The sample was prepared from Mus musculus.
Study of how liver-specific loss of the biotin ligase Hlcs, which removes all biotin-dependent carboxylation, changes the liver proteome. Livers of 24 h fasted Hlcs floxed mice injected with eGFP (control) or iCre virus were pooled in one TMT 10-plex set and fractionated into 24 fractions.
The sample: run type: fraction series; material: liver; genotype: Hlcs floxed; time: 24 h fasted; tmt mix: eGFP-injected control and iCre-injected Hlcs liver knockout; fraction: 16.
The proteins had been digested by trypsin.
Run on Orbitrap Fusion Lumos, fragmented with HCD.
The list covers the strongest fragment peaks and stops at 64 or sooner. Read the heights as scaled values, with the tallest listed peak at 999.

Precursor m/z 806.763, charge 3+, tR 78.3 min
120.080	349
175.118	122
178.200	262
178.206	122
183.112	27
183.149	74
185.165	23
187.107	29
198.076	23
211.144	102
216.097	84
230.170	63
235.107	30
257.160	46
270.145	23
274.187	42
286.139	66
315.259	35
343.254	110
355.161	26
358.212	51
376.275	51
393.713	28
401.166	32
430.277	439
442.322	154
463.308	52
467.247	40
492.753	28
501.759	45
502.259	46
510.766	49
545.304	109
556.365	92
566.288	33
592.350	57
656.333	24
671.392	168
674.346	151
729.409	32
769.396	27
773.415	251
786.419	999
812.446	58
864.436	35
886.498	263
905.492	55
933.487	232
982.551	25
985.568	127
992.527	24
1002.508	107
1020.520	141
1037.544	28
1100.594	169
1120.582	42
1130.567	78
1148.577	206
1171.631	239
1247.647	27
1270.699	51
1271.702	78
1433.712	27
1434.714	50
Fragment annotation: 175.118 (y1+ +R), 274.187 (y2+ +V), 430.277 (y4+ +GV), 545.304 (y5+ +D), 674.346 (y6+ +E), 773.415 (y7+ +V), 886.498 (y8+ +L), 985.568 (y9+ +V), 1100.594 (y10+ +D), 1171.631 (y11+ +A), 1270.699 (y12+ +V), 343.254 (b1+ +[TMT6plex]-I), 442.322 (b2+ +V), 556.365 (b3+ +N), 671.392 (b4+ +D), 786.419 (b5+ +D), 933.487 (b6+ +F), 1020.520 (b7+ +S), 1148.577 (b8+ +Q), 1247.647 (b9+ +V), 1433.712 (b11+ +AD), 257.160 (y2-NH3+), 656.333 (y6-H2O+), 769.396 (b5-NH3+), 1002.508 (b7-H2O+), 1130.567 (b8-H2O+), 315.259 (a1+), 905.492 (a6+), 992.527 (a7+), 1120.582 (a8+), 216.097 (SQ internal), 235.107 (FS internal), 286.139 (VAD internal), 401.166 (VEDG internal), 120.080 (imm(F)), 230.170 (cleaved tag), 1271.702 (y12+ iso1)
Possible sequences:
1. [TMT6plex]-IVNDDFSQVADVLVEDGVVR, probability 99%
Molecular formula: C103[13C]4H173N26[15N]O36 | Calculated mass: 2417.2641 Da | Explained intensity: 79% | From protein: Dihydropyrimidinase (Dpys, Q9EQF5) | Order taken from the database: G17-V18